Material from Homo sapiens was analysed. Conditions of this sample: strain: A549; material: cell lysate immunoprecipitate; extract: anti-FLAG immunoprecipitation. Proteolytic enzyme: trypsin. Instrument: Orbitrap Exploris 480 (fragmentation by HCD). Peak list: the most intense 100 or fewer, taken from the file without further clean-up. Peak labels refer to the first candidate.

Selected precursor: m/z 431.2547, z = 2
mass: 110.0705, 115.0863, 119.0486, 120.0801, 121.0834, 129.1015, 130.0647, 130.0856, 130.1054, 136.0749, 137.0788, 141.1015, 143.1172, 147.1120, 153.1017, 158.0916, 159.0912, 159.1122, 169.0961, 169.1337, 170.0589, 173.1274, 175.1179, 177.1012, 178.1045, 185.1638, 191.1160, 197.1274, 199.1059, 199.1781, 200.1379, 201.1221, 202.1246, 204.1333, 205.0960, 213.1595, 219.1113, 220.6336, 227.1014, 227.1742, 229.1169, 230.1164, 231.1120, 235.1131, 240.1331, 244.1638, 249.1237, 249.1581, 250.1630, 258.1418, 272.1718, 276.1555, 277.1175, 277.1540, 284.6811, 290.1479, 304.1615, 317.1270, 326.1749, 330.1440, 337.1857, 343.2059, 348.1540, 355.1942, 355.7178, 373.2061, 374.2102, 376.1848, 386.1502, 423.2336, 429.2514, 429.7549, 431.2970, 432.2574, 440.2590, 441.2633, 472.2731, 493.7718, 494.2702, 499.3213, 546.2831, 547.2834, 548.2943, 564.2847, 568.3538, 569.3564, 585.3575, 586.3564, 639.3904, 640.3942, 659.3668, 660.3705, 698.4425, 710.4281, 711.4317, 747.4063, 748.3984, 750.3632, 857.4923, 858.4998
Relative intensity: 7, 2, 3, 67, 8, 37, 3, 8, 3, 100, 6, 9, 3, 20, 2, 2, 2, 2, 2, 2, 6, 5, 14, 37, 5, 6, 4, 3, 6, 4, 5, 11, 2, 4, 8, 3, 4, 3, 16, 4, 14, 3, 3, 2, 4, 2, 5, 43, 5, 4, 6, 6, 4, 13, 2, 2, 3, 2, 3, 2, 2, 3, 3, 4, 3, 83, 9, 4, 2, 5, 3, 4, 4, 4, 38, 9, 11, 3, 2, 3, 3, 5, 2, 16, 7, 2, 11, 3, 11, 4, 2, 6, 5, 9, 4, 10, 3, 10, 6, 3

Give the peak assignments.
y1 +K = 147.1120; y2 +E = 276.1555; y3 +P = 373.2061; y4 +V = 472.2731; y5 +L = 585.3575; y6 +L = 698.4425; b2 +YL = 277.1540; y1-18 = 129.1015; y1-17 = 130.0856; y2-18 = 258.1418; y3-18 = 355.1942; b5-18 = 568.3538; a2 = 249.1581; immonium Y = 136.0749; y1-18 iso1 = 130.1054; immonium Y iso1 = 137.0788; a2 iso1 = 250.1630; y3 iso1 = 374.2102; b5-18 iso1 = 569.3564; y5 iso1 = 586.3564

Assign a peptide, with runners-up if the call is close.
YLLVPEK
Estimated confidence: 0.99

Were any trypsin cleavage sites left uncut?
No site was missed.

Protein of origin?
Probable ATP-dependent RNA helicase DDX49 (DDX49, Q9Y6V7), residues 223 to 229.

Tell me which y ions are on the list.
y1, y2, y3, y4, y5 and y6.